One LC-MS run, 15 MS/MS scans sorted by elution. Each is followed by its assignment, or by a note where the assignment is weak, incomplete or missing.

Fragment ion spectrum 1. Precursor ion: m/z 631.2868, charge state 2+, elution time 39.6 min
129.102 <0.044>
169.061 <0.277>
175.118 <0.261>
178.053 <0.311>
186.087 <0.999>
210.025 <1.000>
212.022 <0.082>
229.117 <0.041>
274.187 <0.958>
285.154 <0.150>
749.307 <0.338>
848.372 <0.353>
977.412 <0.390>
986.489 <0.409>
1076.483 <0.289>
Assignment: GQVEVDDSQQ(deam)R (confidence 55%); else GQVEVDDSQ(deam)QR (confidence 40%)
Too few site-determining ions to place the modification firmly.
Protein: Nucleoprotein/polynucleotide-associated enzyme (PP_1658, Q88MB6)
Residues: 37-47
Assigned peaks (first sequence): b2-NH3 (169.061), y1 (175.118), b2 (186.087), internal VE (229.117), b3 (285.154), y6 (749.307), y7 (848.372), y8 (977.412), y9 (1076.483)

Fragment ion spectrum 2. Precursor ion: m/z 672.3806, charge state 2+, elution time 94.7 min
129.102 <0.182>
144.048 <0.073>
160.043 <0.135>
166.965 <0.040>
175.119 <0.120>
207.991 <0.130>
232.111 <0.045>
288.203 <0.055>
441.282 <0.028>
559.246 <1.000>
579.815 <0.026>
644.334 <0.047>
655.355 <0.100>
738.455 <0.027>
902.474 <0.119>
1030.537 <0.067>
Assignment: ALKGAPVMATDLR selected as M+1 (confidence 90%)
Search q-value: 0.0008
Protein: UDP-N-acetylglucosamine 1-carboxyvinyltransferase (murA, Q88P88)
Residues: 362-374
Order taken from the database: A1-L2, G4-A5, P6-D11
Assigned peaks: y1 (175.119), y2 (288.203), b5 (441.282), y11++ (579.815), y8 (902.474), y10 (1030.537)

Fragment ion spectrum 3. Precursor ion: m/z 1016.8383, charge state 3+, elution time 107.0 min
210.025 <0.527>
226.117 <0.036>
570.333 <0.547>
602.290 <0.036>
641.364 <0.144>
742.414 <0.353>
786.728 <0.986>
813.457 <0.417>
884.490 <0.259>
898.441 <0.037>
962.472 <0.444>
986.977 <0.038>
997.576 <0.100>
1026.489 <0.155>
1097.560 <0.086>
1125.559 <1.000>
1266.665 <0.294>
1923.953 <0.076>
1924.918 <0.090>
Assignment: TTRENPQAQVPQAADSNQDLAATAPGQLR (confidence 90%)
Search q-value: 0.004
Protein: Ribonucleoside-diphosphate reductase (nrdA, Q88NM8)
Residues: 5-33
Termini: one end was not made by the enzyme
Order taken from the database: T1-N5, P6-A8, P11-D19, P25-R29
Assigned peaks: internal PQ (226.117), y5 (570.333), b5 (602.290), y6 (641.364), y7 (742.414), y8 (813.457), y9 (884.490), b8 (898.441), y19++ (962.472), y10 (997.576), b9 (1026.489), a10 (1097.560), b10 (1125.559), y19 (1923.953)

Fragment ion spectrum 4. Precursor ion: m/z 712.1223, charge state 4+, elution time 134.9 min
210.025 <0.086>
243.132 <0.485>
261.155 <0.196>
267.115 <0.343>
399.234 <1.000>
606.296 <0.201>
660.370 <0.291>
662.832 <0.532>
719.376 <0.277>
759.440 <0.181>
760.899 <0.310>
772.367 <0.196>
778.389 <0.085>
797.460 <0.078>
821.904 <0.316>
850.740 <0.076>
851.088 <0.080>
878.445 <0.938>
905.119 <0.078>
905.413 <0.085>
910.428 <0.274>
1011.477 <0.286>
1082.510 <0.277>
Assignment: GHRFHHPENVLITTPANYVEDLRK selected as M+2 (confidence 50%); else GHRFHHPENVLITTPAN(deam)YVEDLRK selected as M+1 (confidence 35%)
The 1 Da shift has two readings: isotope or deamidation.
Protein: Glycine--tRNA ligase beta subunit (glyS, Q88RR9)
Residues: 184-207
Assigned peaks (first sequence): b10++ (606.296), y5 (660.370), b11++ (662.832), b12++ (719.376), y6 (759.440), b13-H2O++ (760.899), b6 (772.367)

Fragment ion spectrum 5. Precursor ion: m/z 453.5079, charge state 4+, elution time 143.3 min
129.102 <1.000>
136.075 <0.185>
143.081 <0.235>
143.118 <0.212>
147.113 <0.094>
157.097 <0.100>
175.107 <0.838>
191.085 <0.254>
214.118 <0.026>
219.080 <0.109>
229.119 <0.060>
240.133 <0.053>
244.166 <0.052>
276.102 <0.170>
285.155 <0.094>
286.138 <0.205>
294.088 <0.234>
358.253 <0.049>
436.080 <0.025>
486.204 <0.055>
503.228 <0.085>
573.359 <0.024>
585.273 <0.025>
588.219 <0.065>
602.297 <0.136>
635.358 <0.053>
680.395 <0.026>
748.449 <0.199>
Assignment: IDDLRALLQQLDTAPK selected as M+1 (confidence 35%); else none of these (confidence 65%)
Assigned peaks: y1-H2O (129.102), y1 (147.113), b2 (229.119), y2 (244.166)

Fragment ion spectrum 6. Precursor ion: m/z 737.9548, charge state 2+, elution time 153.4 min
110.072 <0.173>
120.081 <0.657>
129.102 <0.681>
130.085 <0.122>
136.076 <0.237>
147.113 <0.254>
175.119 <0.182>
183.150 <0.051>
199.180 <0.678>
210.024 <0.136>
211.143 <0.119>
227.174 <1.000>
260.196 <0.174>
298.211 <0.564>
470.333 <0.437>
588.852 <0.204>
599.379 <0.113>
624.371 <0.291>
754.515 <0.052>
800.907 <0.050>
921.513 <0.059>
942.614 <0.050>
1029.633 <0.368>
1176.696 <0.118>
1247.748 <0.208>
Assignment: ILAFSSTGKVPLLK selected as M+1 (confidence 70%); else LLAFSSTGKVPLLK selected as M+1 (confidence 30%)
Mass alone cannot separate the I and L versions.
Assigned peaks (first sequence): imm. F (120.081), y1-H2O (129.102), y1-NH3 (130.085), y1 (147.113), internal PL-CO (183.150), a2 (199.180), internal PL (211.143), b2 (227.174), y2 (260.196), b3 (298.211), y4 (470.333), y11++ (588.852), y12++ (624.371), y7 (754.515), y10 (1029.633), y11 (1176.696)

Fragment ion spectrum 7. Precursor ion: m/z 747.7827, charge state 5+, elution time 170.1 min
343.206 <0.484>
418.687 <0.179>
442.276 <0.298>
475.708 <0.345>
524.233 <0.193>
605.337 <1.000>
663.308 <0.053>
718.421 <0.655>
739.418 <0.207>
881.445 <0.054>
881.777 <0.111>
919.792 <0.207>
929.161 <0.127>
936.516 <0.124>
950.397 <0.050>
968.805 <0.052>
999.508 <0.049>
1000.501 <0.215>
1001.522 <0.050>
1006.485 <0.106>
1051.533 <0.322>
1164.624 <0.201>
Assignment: HIGHDFENPLAWSHNKVEGKLEYNSLLYVPAR selected as M+1 (confidence 55%); else none of these (confidence 45%)
Assigned peaks: y3 (343.206), b7++ (418.687), y4 (442.276), b8++ (475.708), b9++ (524.233), y5 (605.337), y6 (718.421), b8 (950.397)

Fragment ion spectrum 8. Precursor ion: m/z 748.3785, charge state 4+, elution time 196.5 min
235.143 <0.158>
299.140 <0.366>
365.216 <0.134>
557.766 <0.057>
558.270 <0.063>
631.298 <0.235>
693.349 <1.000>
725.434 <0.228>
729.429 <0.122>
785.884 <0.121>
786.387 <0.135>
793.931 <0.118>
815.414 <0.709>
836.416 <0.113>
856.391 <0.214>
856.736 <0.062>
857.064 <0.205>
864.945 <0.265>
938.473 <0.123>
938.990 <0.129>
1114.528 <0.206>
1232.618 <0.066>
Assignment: DPGLRFENGQFVMIGLQQDN(deam)GRPLMR selected as M+1 (confidence 60%); else none of these (confidence 40%)
Assigned peaks: y6++ (365.216), b10++ (557.766), b10++ 13C (558.270), b11++ (631.298), y12++ (693.349), y6 (729.429), b7 (815.414), y15++ (864.945), y16++ (938.473), b10 (1114.528)

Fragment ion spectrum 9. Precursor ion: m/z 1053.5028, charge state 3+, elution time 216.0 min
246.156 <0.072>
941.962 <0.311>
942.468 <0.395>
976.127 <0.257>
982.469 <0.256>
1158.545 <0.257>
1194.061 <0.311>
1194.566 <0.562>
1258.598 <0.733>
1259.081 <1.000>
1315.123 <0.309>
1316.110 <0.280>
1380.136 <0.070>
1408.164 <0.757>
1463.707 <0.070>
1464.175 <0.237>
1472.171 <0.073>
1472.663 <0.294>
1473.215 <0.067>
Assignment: TIQGEIEAGNFDWRVDLEDVHMNIEAR selected as M+1 (confidence 80%); else none of these (confidence 20%)
Assigned peaks: y2 (246.156), y15++ (941.962), y15++ 13C (942.468), y19++ (1158.545), y20++ (1194.061), y20++ 13C (1194.566), y21++ (1258.598), y22++ (1315.123), y24++ (1408.164), y25++ (1472.171), y25++ 13C (1472.663)

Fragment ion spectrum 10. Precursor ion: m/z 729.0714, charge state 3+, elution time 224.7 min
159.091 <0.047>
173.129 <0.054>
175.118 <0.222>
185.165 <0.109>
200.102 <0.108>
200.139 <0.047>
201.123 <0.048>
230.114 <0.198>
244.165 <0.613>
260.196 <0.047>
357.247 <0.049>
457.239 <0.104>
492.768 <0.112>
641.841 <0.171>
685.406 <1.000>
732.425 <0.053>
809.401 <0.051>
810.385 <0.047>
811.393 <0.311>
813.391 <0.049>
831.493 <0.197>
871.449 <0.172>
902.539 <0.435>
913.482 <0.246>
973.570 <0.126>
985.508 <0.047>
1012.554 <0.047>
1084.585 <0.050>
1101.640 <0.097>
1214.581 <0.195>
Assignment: TQDQLKQAVAQAAVDFILPK selected as M+1 (confidence 99%)
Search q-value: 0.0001
Protein: Ribose-5-phosphate isomerase A (rpiA, Q88CN0)
Residues: 2-21
Order taken from the database: T1-Q2, D3-A8, D15-I17, P19-K20
Assigned peaks: internal QA (200.102), b2 (230.114), y2 (244.165), y3 (357.247), b8++ (457.239), b12++ (641.841), y6 (732.425), y7 (831.493), y8 (902.539), b8 (913.482), y9 (973.570), b9 (1012.554), y10-NH3 (1084.585), y10 (1101.640)

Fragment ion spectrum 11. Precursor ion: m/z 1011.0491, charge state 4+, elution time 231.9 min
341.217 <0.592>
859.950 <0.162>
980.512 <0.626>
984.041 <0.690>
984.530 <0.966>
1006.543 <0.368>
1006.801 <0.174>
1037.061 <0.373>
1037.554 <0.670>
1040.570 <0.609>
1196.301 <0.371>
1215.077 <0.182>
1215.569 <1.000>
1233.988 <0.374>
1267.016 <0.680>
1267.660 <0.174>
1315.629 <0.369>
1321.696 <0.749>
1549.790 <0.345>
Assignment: LQVIVDHALKGEHYDQLIAADNAAGNQVVRDAIAALVK selected as M+2 (confidence 50%); else IQVIVDHALKGEHYDQLIAADNAAGNQVVRDAIAALVK selected as M+2 (confidence 10%); else none of these (confidence 40%)
Mass alone cannot separate the I and L versions.
Assigned peaks (first sequence): b3 (341.217), b15++ (859.950), b17++ (980.512), y20++ (984.041), b18++ (1037.061), b18++ 13C (1037.554), y21++ (1040.570)

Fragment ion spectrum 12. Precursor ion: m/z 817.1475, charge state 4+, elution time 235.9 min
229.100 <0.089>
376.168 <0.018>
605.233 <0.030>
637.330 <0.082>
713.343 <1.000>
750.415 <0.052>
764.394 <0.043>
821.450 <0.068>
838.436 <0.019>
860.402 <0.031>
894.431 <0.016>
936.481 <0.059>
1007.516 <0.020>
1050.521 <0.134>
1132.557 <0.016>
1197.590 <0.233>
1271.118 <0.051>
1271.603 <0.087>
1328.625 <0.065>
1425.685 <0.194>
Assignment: no confident match

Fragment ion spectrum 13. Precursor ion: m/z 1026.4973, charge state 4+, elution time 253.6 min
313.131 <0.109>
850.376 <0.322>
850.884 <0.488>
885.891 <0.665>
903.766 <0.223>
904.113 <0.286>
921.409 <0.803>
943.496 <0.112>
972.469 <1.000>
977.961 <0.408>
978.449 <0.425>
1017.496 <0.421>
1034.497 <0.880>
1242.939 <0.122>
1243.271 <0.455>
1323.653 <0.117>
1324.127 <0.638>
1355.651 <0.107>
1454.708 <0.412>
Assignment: IEMPFGDTHLAELPDGPLVLIAAGTGMGQMHSLVEHC(cam)R selected as M+3 (confidence 60%); else none of these (confidence 40%)
Assigned peaks: y15++ (850.376), y15++ 13C (850.884), y16++ (885.891), y17++ (921.409), y18++ (977.961), y19++ (1034.497), y35+++ (1242.939), y35+++ 13C (1243.271), y25++ (1323.653), b13 (1454.708)

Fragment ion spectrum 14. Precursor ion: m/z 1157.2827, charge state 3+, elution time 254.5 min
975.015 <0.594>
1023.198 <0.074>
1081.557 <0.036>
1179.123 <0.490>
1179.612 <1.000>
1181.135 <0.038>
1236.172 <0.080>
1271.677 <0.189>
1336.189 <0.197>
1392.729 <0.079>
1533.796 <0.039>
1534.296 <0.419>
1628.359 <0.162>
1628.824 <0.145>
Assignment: not identified

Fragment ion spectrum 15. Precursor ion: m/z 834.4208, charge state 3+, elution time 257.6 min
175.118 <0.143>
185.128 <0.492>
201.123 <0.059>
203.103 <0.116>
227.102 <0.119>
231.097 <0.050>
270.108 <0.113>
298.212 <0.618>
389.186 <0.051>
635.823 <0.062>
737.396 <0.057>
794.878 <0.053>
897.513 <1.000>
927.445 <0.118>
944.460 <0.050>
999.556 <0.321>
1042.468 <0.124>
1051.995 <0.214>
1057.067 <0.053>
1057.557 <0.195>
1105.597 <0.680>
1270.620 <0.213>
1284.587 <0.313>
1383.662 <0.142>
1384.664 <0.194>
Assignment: ALLVSEALDGFVELDTWHAEGAR selected as M+2 (confidence 90%)
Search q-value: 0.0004
Protein: InaA protein (PP_0904, Q88PE6)
Residues: 104-126
Order taken from the database: A1-L2, S5-F11, E13-L14, T16-A22
Assigned peaks: y1 (175.118), b2 (185.128), b3 (298.212), y8 (927.445), y9 (1042.468), y19++ (1051.995), y11 (1284.587), y12 (1383.662), y12 13C (1384.664)

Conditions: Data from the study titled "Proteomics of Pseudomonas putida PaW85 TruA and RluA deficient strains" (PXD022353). The sample was taken from Pseudomonas putida KT2440. Sample details: strain: PaW85 (KT2440 isogenic); material: whole cells; genotype: rluA deletion; medium: M9 glucose + casamino acids; time: mid-log phase. Peptides were generated by digestion with trypsin. Instrument: LTQ Orbitrap XL.